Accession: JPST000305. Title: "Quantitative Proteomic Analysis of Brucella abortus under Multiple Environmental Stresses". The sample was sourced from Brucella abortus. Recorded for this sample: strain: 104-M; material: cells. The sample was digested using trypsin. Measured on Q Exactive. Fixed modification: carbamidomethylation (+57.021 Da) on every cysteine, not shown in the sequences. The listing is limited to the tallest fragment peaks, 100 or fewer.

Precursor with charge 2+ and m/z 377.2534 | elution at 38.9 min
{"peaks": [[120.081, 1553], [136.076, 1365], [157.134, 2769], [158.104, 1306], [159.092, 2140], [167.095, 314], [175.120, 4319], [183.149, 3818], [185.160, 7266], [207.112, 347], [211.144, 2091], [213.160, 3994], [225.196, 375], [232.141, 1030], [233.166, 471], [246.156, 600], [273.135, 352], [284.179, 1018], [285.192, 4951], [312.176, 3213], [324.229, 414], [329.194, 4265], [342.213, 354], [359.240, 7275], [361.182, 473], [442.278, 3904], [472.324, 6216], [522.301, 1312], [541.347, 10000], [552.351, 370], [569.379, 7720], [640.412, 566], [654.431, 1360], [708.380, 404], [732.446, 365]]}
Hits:
  VLVLPGR, 99%
Modifications: none
Monoisotopic mass: 752.4909 Da
Precursor mass error: +1.8 ppm
Intensity explained: 33%
Bond coverage: 6 of 6
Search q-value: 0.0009
Order not shown by the fragments: none
Explained peaks: 175.120 is y1, 232.141 is y2, 329.194 is y3, 442.278 is y4, 541.347 is y5, 654.431 is y6, 213.160 is b2
Apparently also in the isolation window: LAPLLAR, charge 2, m/z 377.25; its peaks: 246.156 is y2, 359.240 is y3, 472.324 is y4, 569.379 is y5, 640.412 is y6